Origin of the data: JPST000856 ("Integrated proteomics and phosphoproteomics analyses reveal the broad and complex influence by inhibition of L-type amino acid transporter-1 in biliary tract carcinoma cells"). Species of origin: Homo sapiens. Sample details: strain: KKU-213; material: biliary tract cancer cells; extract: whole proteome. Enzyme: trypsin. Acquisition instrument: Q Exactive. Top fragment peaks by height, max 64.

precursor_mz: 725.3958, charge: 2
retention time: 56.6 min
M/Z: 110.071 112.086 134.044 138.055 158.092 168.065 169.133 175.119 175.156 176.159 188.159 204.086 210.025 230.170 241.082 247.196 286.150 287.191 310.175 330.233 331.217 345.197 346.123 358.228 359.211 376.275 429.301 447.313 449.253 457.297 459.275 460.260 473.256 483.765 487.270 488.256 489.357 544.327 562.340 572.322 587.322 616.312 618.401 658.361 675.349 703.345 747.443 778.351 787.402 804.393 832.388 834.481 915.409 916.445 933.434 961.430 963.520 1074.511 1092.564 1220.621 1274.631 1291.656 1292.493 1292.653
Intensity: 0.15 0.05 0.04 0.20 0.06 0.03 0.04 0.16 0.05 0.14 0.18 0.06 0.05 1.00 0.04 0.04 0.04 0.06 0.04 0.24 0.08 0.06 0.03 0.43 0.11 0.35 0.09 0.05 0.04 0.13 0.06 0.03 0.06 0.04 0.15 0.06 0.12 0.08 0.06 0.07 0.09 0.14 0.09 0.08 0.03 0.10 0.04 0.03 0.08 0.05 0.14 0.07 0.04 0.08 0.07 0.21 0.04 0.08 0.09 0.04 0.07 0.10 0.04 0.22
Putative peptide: (tmt)-QEESEQ(deam)IK(tmt) (99%)
Molecular formula: C56[13C]8H106N12[15N]2O23
Theoretical neutral mass: 1448.7764 Da
Precursor mass error: +0.4 ppm
Explained intensity: 53%
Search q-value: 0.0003
Order taken from the database: none
Labelled peaks: tag ion = 230.170; a(1) = 330.233; internal EES = 346.123; b(1) = 358.228; y(1) = 376.275; a(2) = 459.275; y(6)-H2O^2 = 473.256; b(2) = 487.270; y(2) = 489.357; b(3) = 616.312; y(3) = 618.401; a(4) = 675.349; b(4) = 703.345; y(4) = 747.443; a(5) = 804.393; b(5) = 832.388; y(5) = 834.481; a(6) = 933.434; b(6) = 961.430; y(6) = 963.520; b(7) = 1074.511; y(7) = 1092.564